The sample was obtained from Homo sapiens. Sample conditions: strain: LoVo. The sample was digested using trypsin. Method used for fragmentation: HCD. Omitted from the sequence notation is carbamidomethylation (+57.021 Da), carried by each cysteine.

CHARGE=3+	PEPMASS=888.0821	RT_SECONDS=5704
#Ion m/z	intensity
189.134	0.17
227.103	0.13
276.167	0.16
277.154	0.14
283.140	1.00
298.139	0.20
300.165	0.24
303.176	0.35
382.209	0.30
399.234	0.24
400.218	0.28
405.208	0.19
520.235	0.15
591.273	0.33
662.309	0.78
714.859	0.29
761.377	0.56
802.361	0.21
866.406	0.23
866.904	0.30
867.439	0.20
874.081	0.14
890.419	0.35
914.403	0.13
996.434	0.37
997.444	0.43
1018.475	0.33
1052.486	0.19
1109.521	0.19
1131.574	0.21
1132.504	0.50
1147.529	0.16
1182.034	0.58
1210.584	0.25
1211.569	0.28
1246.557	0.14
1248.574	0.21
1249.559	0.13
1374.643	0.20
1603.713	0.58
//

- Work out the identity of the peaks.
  [(276.167, "y2"), (405.208, "y3"), (520.235, "y4"), (591.273, "y5"), (662.309, "y6"), (761.377, "y7"), (890.419, "y8"), (1018.475, "y9"), (1147.529, "y10"), (1248.574, "y11"), (1603.713, "y14"), (802.361, "y14²⁺"), (866.406, "y15²⁺"), (1052.486, "y19²⁺"), (1132.504, "y20²⁺"), (1182.034, "y21²⁺"), (300.165, "b2"), (399.234, "b3"), (283.140, "b2-NH3"), (382.209, "b3-NH3"), (914.403, "b8-NH3"), (227.103, "internal PE"), (866.904, "y15²⁺ 13C")]

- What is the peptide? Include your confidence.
  - [Carbamyl]-KQVCGDSIKPEETEQEVAADETR - very strong, 99%

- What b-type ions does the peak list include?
  b2 and b3.

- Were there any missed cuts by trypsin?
  The count is 1, after K1.